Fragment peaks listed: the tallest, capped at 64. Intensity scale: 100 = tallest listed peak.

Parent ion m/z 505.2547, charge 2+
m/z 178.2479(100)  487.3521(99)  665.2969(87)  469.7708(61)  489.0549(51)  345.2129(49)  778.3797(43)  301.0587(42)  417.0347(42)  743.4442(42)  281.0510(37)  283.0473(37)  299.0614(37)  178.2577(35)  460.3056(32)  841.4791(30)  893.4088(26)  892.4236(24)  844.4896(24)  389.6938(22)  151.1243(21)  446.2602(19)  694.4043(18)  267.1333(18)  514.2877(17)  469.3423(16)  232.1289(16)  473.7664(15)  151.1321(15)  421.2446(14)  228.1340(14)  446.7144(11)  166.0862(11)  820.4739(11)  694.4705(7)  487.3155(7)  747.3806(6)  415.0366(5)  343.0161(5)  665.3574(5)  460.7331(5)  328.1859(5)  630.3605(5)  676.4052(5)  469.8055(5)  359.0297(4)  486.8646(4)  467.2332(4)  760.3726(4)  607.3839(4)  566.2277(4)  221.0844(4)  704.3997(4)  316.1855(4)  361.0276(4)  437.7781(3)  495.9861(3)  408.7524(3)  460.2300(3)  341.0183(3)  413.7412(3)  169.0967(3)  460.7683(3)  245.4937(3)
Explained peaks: 232.13 = y2, 328.19 = y3-NH3, 345.21 = y3, 566.23 = b5, 665.30 = b6, 704.40 = y6, 760.37 = b7-H2O, 778.38 = b7, 892.42 = b8
Top hit: SM[Oxidation]APYVLNV (0.99)
Modifications: oxidation on M2
Mass error: -0.2 ppm
Explained intensity: 19%
Cleavages seen: 5 of 8
Source protein: Interleukin-27 subunit beta (EBI3, Q14213)
Protein positions: 98-106
Organism: Homo sapiens

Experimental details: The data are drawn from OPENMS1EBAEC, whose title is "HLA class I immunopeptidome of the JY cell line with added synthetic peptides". Sample organism: Homo sapiens. The peptides were measured without protease digestion. The fragments were produced by CID.